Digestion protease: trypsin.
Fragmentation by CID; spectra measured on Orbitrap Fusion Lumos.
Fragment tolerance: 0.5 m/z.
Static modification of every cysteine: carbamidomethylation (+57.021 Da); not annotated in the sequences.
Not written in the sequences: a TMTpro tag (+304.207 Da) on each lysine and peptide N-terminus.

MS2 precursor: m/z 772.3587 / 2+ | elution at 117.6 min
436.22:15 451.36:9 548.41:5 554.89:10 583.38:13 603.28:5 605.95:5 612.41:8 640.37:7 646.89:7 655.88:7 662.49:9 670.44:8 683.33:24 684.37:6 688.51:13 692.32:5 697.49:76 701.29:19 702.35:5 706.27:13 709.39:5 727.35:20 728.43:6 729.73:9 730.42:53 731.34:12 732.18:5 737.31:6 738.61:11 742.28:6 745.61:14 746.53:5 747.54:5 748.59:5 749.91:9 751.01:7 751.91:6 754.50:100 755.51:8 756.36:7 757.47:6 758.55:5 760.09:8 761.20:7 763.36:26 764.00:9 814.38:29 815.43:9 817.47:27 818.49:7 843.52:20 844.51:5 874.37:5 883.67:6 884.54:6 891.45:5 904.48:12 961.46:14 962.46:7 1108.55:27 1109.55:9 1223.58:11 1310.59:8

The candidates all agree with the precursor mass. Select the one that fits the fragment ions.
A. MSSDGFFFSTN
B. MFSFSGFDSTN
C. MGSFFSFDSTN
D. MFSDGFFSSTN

B: MFSFSGFDSTN. Matched b and y ion counts: 4 for A, 12 for B, 10 for C and 10 for D.

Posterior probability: 99%
Explained peaks:
- y4 or b1, 436.22
- b2 or y5, 583.38
- y6, 640.37
- b3, 670.44
- y7-H2O, 709.39
- y7, 727.35
- y7 isotope, 728.43
- parent-H2O^2+, 763.36
- b4, 817.47
- b4 isotope, 818.49
- y8, 874.37
- b5, 904.48
- y9, 961.46
- y9 isotope, 962.46
- y10 or b7, 1108.55
- b8, 1223.58
- b9, 1310.59